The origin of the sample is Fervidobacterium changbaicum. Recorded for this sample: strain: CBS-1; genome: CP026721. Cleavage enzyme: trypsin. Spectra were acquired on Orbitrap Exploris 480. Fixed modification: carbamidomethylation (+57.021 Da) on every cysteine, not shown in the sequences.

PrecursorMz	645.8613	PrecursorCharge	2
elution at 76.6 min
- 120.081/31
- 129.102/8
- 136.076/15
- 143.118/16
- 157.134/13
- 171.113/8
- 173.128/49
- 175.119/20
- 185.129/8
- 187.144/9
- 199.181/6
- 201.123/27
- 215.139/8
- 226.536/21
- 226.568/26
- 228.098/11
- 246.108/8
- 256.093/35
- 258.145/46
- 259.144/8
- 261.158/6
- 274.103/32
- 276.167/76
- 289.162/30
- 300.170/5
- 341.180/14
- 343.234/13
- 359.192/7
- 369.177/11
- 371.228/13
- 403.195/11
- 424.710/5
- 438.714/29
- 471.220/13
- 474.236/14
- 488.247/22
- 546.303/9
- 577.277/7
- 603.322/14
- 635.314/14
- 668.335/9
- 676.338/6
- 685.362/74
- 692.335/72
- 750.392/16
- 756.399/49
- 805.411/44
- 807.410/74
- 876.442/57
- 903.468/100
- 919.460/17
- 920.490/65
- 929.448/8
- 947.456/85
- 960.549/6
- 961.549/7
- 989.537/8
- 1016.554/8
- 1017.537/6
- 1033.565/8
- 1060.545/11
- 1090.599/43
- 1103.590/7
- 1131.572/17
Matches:
1. TVGIIGFGNIGSR: confident, 99%
Mods: none | Calculated mass: 1289.7092 Da | Error: -0.9 ppm | Matched intensity: 35% | From protein: Hydroxyacid dehydrogenase (CBS1_08770, A0ABX5QUH7) | Organism: Fervidobacterium changbaicum | Measured neutral mass: 1289.708 Da
What each peak is: 175.119 y1; 546.303 y5; 603.322 y6; 750.392 y7; 807.410 y8; 920.490 y9; 1090.599 y11; 201.123 b2; 258.145 b3; 371.228 b4; 903.468 y9-NH3; 1016.554 y10-NH3; 173.128 a2; 343.234 a4; 120.081 immonium F
Looks chimeric with: QREYVEAAIALGFPDTR (3+), giving 276.167 y2; 488.247 y4; 635.314 y5; 676.338 b5; 692.335 y6; 947.456 b8; 989.537 y9; 1060.545 b9; 1131.572 b10